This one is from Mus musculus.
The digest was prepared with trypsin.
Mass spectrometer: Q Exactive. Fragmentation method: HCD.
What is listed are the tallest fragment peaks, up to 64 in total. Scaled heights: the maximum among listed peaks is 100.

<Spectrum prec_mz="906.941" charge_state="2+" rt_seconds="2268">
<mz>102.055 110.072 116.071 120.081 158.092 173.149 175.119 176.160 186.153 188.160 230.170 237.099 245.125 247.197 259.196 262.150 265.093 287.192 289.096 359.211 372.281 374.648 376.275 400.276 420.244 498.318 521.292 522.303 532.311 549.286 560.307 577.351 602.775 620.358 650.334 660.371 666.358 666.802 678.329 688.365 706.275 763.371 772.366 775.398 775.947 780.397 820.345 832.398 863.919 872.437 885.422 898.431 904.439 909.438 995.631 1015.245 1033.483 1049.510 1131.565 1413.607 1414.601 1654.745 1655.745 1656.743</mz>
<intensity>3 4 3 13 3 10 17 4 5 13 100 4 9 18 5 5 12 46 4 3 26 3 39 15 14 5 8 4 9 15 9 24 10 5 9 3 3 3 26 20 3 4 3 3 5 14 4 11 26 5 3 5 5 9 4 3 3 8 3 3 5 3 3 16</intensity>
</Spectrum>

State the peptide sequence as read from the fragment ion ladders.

The 2+ precursor at m/z 906.941 corresponds to a neutral mass of 1811.867 Da.

Beginning at water plus a proton (19.018), read the y ions from the C-terminus:
y1 175.119: +156.101 = R
y2 262.150: +87.031 = S
y4 522.303: +260.153 = maybe F + L/I; order not shown
y6 666.358: +144.055 = maybe G + S; order not shown
y7 780.397: +114.039 = N
y8 909.438: +129.041 = E
y? 1413.607: +504.169 = residues left unassigned
Remaining mass between the last y ion and MH+: 399.27 = maybe A + V, or G + L/I, after taking off the terminal +229.16; order not shown

b series (read from the N-terminus; start 1.007, a proton):
b1 287.192: +286.185 = G with the terminal +229.16
b2 400.276: +113.084 = L/I
b3 560.307: +160.031 = C(+57.02)
b4 688.365: +128.058 = Q
b5 775.398: +87.033 = S
b6 904.439: +129.041 = E
b7 1033.483: +129.044 = E

Together the steps give [+229.1629]-GLC[+57.0215]QSEEN(144.055 Da)(260.153 Da)SR, with each open stretch written as its mass. Read L as L or I.

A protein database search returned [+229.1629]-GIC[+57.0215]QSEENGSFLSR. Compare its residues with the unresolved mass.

144.055 = GS (calculated 144.053)
260.153 = FL (calculated 260.152)
Total: 1811.868 Da calculated, 1811.867 Da from the precursor.

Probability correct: 0.99
Ion assignments: 102.055 [Imm-E], 120.081 [Imm-F], 158.092 [y1-NH3], 175.119 [y1], 230.170 [whole tag], 245.125 [y2-NH3], 259.196 [a1], 262.150 [y2], 287.192 [b1], 372.281 [a2], 400.276 [b2], 522.303 [y4], 532.311 [a3], 560.307 [b3], 660.371 [a4], 666.358 [y6], 688.365 [b4], 763.371 [y7-NH3], 775.398 [b5], 780.397 [y7], 898.431 [precursor-NH3++], 904.439 [b6], 909.438 [y8], 1033.483 [b7], 1413.607 [y12], 1414.601 [y12 isotope]